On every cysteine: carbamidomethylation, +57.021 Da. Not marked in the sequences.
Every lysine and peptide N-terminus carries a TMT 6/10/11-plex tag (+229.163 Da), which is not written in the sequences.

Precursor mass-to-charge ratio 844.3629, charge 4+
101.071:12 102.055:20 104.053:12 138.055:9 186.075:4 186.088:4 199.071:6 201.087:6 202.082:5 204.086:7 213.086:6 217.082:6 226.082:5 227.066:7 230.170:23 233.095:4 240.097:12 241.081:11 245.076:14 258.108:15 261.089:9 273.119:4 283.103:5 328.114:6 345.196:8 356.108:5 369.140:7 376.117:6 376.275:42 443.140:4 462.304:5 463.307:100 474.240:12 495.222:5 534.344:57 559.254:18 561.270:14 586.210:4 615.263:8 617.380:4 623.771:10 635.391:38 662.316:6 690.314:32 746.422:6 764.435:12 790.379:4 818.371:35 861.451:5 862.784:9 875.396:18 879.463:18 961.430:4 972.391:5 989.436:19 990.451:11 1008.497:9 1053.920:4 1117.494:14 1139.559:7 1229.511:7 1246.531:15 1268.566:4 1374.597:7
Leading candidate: DESEQGNQEQEEDSSNAEMEDETASK - 99%
Modifications: only the fixed ones; Molecular formula: C126[13C]8H210N34[15N]2O63S; Calculated mass: 3373.4265 Da; Intensity explained: 80%; Organism: Canis lupus; Neutral mass: 3373.422 Da
Peak labels:
  101.071 Q immonium
  102.055 E immonium
  104.053 M immonium
  186.088 QG internal
  199.071 ES-H2O internal
  201.087 AE internal
  202.082 SN internal
  217.082 ES internal
  227.066 ED-H2O internal
  230.170 tag ion
  233.095 EM-CO internal
  240.097 EQ-H2O internal
  245.076 ED internal
  258.108 EQ internal
  261.089 EM internal
  273.119 SNA internal
  345.196 b1
  376.117 MED internal
  376.275 y1
  463.307 y2
  474.240 b2
  534.344 y3
  561.270 b3
  617.380 y4-H2O
  635.391 y4
  662.316 a4
  690.314 b4
  746.422 y5-H2O
  764.435 y5
  790.379 a5
  818.371 b5
  861.451 y6-H2O
  875.396 b6
  879.463 y6
  989.436 b7
  1008.497 y7
  1117.494 b8
  1229.511 b9-NH3
  1246.531 b9
  1374.597 b10

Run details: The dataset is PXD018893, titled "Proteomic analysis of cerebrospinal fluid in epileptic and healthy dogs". This sample is of Canis lupus familiaris origin. CSF proteins (35 µg) reduced, alkylated, acetone-precipitated, trypsin-digested, TMT sixplex labelled with pooled internal standard; nanoLC on 50 cm PepMap C18, 120 min gradient, Q Exactive Plus positive mode DDA Top8 with HCD. Recorded for this sample: material: cerebrospinal fluid. Proteolysis was carried out with trypsin. The data come from Q Exactive Plus.